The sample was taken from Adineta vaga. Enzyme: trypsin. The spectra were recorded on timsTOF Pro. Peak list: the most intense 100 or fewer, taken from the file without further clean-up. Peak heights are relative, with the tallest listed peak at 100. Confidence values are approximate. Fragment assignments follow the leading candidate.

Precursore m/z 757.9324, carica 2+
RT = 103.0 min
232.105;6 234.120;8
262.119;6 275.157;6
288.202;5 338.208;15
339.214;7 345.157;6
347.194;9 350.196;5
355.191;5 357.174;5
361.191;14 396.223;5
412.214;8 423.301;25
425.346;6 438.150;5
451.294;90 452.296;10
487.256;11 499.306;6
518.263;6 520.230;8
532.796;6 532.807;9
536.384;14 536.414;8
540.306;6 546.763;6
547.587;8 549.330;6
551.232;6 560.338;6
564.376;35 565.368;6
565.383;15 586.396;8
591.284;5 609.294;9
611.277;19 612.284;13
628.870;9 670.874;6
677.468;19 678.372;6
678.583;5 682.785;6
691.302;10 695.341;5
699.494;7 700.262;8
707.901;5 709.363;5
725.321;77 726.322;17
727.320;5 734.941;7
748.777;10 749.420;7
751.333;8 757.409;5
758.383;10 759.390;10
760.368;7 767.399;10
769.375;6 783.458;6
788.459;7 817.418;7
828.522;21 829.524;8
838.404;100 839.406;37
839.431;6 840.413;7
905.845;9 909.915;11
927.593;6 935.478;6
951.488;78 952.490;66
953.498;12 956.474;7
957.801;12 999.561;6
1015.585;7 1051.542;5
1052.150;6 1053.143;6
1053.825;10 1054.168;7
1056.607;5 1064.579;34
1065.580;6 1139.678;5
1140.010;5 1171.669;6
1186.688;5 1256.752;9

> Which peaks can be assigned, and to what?
y5+	611.277
y6+	725.321
y7+	838.404
y8+	951.488
y9+	1064.579
y9++	532.796
b3+	338.208
b4+	451.294
b5+	564.376
b6+	677.468
a5+	536.384
prec-NH3++	749.420
b3+ 13C	339.214
b4+ 13C	452.296
b5+ 13C	565.383
y5+ 13C	612.284
y6+ 13C	726.322
y6+ 13C2	727.320
y7+ 13C	839.406
y7+ 13C2	840.413
y8+ 13C	952.490
y8+ 13C2	953.498
y9+ 13C	1065.580

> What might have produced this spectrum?
(pyro)-QILLIILNYTGDR (confidence 99%)

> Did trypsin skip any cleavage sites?
The peptide contains none.

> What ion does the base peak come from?
Peak m/z 838.404 -> y7+: the last 7 residues (LNYTGDR), charge 1+.

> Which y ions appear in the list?
y5, y6, y7, y8 and y9.